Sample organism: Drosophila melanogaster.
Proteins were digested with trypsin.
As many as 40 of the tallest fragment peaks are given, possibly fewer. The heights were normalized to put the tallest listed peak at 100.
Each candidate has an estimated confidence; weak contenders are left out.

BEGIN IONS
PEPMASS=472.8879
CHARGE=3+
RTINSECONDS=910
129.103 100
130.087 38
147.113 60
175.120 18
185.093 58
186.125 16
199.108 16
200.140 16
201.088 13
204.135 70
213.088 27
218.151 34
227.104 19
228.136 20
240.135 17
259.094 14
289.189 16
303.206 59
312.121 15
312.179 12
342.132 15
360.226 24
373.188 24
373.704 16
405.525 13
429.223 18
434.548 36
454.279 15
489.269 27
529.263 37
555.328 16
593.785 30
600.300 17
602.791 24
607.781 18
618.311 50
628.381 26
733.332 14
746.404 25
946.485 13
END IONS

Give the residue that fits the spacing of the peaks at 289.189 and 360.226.
It works out to 71.037, which fits alanine (A) (residue mass 71.037).

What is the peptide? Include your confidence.
DPEEAEKEEAAAK
Chance of being right: 99%

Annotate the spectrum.
  129.103 y1-H2O
  130.087 y1-NH3
  147.113 y1
  185.093 a2
  199.108 int. PE-CO
  200.140 y2-H2O
  201.088 int. EA
  213.088 b2
  218.151 y2
  227.104 int. PE
  259.094 int. EE
  289.189 y3
  342.132 b3
  360.226 y4
  373.704 y7++
  429.223 y8-H2O++
  434.548 y12+++
  489.269 y5
  529.263 y10-H2O++
  593.785 y11-H2O++
  600.300 y6-H2O
  602.791 y11++
  618.311 y6
  746.404 y7
  946.485 y9